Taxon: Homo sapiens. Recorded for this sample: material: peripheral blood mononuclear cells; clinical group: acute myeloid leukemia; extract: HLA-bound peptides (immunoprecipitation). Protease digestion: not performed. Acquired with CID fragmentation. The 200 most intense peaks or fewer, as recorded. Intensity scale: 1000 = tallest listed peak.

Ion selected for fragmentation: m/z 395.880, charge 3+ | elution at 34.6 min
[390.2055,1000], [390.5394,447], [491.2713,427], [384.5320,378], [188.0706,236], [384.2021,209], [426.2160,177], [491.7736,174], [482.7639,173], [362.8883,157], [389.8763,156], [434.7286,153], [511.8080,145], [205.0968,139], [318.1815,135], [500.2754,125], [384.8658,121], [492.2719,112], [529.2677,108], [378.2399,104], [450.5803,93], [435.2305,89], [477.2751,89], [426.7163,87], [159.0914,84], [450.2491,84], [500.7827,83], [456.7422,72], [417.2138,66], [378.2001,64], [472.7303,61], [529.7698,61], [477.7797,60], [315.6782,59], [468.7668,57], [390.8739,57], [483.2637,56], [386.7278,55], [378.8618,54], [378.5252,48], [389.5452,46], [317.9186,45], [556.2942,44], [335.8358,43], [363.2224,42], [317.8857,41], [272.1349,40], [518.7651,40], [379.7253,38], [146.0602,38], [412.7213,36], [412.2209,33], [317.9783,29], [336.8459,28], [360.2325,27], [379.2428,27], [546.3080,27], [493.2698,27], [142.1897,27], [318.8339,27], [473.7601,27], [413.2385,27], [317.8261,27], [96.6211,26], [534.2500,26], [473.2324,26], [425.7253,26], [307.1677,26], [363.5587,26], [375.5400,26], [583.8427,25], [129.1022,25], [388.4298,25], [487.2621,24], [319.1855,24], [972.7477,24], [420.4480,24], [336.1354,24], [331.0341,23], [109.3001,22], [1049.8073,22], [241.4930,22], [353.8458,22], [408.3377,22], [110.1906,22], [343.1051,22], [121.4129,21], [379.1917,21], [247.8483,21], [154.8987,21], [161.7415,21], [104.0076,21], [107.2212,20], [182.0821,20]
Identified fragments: y_1 +W = 205.0968; y_2 +I = 318.1815; y_4 +TH = 556.2942; y_7 2+ +HNH = 472.7303; y_8 2+ +I = 529.2677; b_5 2+ = 315.6782; b_7 2+ +TH = 434.7286; b_8 2+ +I = 491.2713; b_5-NH3 2+ = 307.1677; b_7-H2O 2+ = 425.7253; b_7-NH3 2+ = 426.2160; b_8-NH3 2+ = 482.7639; precursor-H2O 3+ = 389.8763; precursor-NH3 3+ = 390.2055; imm. W = 159.0914; y_2 13C = 319.1855; precursor-NH3 3+ 13C = 390.5394; precursor-NH3 3+ 13C2 = 390.8739; b_7-NH3 2+ 13C = 426.7163; b_7 2+ 13C = 435.2305; y_7 2+ 13C = 473.2324; b_8-NH3 2+ 13C = 483.2637; b_8 2+ 13C = 491.7736; b_8 2+ 13C2 = 492.2719; y_8 2+ 13C = 529.7698
Candidate: KIHNHTHIW
Probability: 0.98
Formula: C55H80N18O12
Calculated mass: 1184.6203 Da
Intensity explained: 52%
Backbone bonds with an ion: 5 of 8
Protein match: Pre-mRNA-splicing factor SLU7 (SLU7, O95391)
Taxon: Homo sapiens